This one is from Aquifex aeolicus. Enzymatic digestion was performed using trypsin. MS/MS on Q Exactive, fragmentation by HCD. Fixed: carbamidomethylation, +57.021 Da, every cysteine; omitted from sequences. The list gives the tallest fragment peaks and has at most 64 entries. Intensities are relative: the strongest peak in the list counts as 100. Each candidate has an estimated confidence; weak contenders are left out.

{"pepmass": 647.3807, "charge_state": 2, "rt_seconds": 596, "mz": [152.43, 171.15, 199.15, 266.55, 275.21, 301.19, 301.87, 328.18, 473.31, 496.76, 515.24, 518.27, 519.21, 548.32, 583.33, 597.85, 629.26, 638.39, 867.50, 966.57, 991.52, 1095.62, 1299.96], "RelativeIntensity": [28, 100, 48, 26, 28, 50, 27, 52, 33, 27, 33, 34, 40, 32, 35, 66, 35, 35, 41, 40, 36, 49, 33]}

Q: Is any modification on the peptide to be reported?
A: None to report.

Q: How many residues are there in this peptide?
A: Number of residues: 11.

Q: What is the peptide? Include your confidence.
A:
  VVEVKEHPTKK (confidence 0.99)

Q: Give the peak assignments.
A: y2 = 275.21, y4 = 473.31, y7 = 867.50, y8 = 966.57, y9 = 1095.62, y9++ = 548.32, y10++ = 597.85, b2 = 199.15, b3 = 328.18, a2 = 171.15, precursor-H2O++ = 638.39

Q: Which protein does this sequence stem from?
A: Phenylalanine--tRNA ligase beta subunit (pheT, O67620), residues 50 to 60.

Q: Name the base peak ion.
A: The peak at m/z 171.15 is the ion a2, which here means the first 2 residues (VV), charge 1+, minus CO.

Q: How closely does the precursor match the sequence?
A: Theoretical m/z 647.3799; mass error +1.2 ppm.

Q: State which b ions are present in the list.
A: b2 and b3.